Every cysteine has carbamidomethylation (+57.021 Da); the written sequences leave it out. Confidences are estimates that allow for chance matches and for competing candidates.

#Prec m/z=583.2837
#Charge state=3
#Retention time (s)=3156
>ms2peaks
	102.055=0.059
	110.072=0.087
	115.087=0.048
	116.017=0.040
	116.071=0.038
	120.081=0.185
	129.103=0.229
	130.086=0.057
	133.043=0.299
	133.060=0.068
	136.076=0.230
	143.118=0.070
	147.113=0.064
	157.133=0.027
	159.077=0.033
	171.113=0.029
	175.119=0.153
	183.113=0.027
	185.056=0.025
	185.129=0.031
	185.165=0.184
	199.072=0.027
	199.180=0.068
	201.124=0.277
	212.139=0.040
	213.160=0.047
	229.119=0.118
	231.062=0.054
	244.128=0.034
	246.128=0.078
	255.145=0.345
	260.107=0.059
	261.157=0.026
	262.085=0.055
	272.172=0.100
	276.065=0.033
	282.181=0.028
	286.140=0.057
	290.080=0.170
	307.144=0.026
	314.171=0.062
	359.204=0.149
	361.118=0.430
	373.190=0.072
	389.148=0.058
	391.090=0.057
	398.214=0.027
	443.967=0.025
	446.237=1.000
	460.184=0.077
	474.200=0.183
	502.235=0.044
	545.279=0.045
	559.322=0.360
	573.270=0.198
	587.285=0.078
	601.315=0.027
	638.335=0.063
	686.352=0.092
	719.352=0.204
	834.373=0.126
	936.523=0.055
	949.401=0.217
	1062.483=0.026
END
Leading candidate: IVCEALIDDCISSPR (very high)
Modifications: only the fixed ones
Formula: C72H122N20O26S2
Theoretical neutral mass: 1746.8281 Da
Neutral mass: 1746.829 Da
Stretches of unproven order: I1-V2
Ions assigned: y1+ (175.119), y2+ (272.172), y3+ (359.204), y4+ (446.237), y5+ (559.322), y6+ (719.352), y7+ (834.373), y8+ (949.401), y9+ (1062.483), b2+ (213.160), b3+ (373.190), b4+ (502.235), b5+ (573.270), b6+ (686.352), y2-NH3+ (255.145), a2+ (185.165), a5+ (545.279), internal-AL-CO (157.133), internal-IS-H2O (183.113), internal-AL (185.129), internal-IS (201.124), internal-ID (229.119), internal-DD (231.062), internal-VC (260.107), internal-CE-CO (262.085), internal-DC (276.065), internal-CE (290.080), internal-EAL (314.171), internal-CEA (361.118), internal-VCE (389.148), internal-DDC (391.090), internal-VCEA (460.184), internal-CEAL (474.200), imm. E (102.055), imm. C(cam) (133.043)

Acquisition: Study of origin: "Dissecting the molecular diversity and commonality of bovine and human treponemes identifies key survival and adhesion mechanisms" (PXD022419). Sample conditions: material: cell pellet. Proteins were subjected to digestion with trypsin. MS instrument: Q Exactive.